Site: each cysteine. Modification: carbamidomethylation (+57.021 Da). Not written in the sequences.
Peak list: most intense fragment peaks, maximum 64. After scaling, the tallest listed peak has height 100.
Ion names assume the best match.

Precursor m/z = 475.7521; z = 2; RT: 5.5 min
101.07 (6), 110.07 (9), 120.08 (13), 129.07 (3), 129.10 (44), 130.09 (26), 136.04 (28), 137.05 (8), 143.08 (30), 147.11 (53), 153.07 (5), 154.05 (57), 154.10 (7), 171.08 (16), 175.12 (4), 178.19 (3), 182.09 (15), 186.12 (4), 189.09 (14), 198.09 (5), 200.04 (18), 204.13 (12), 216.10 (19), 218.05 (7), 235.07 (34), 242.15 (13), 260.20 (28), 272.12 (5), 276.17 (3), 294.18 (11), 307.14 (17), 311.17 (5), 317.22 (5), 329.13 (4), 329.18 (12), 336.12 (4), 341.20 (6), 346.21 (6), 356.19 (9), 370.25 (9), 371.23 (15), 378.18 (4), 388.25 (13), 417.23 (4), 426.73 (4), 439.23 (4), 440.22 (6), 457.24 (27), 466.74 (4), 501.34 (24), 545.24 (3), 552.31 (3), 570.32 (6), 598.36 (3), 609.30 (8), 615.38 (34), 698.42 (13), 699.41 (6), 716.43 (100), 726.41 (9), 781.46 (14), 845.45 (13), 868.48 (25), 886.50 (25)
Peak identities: 147.11 = y1 +K, 260.20 = y2 +I, 388.25 = y3 +Q, 501.34 = y4 +L, 615.38 = y5 +N, 716.43 = y6 +T, 235.07 = b2 +SM[Oxidation], 336.12 = b3 +T, 129.10 = y1-H2O, 130.09 = y1-NH3, 370.25 = y3-H2O, 371.23 = y3-NH3, 598.36 = y5-NH3, 698.42 = y6-H2O, 699.41 = y6-NH3, 845.45 = y7-H2O, 171.08 = b2-CH4SO, 272.12 = b3-CH4SO, 545.24 = b5-H2O, 466.74 = p-H2O++, 311.17 = internal TNL-H2O, 329.18 = internal TNL, 356.19 = internal NLQ, 457.24 = internal TNLQ, 101.07 = immonium Q
Proposed peptide: SM[Oxidation]TNLQIK
Conf.: secure
Alternatives: -
Calculated mass: 949.4903 Da
Precursor mass error: -0.7 ppm
Bonds covered: 6 of 7

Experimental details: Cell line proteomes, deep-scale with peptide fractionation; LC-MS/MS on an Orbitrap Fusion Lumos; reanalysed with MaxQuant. Protein digestion was performed with trypsin. Instrument = Orbitrap Fusion Lumos.